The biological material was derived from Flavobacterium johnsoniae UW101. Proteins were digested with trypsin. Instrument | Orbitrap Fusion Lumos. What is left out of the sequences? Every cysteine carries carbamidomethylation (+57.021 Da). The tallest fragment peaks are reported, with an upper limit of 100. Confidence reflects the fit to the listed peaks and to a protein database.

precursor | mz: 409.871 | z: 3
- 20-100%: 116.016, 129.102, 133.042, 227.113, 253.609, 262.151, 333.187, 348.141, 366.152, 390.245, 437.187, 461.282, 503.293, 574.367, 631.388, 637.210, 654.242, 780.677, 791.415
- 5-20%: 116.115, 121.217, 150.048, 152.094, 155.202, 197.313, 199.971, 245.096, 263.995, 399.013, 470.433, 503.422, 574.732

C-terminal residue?
Lysine (K).

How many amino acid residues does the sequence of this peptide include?
It contains 11 residues.

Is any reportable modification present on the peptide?
No, none.

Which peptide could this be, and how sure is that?
HNNACGLASRK
How sure: secure, 99%

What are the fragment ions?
{"y1-H2O": 129.10, "Imm-C(cam)": 133.04, "b3-H2O": 348.14, "b3": 366.15, "y3": 390.25, "b4": 437.19, "y4": 461.28, "y5": 574.37, "y6": 631.39, "b6-NH3": 637.21, "b6": 654.24, "y7": 791.42}

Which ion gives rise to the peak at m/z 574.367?
The signal at m/z 574.367 is annotated y5: the last 5 residues (LASRK), charge 1+.

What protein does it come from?
Bifunctional purine biosynthesis protein PurH (purH, A5FJX9), residues 270 to 280.

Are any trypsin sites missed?
n = 1; after R10.

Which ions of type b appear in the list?
b3, b4 and b6.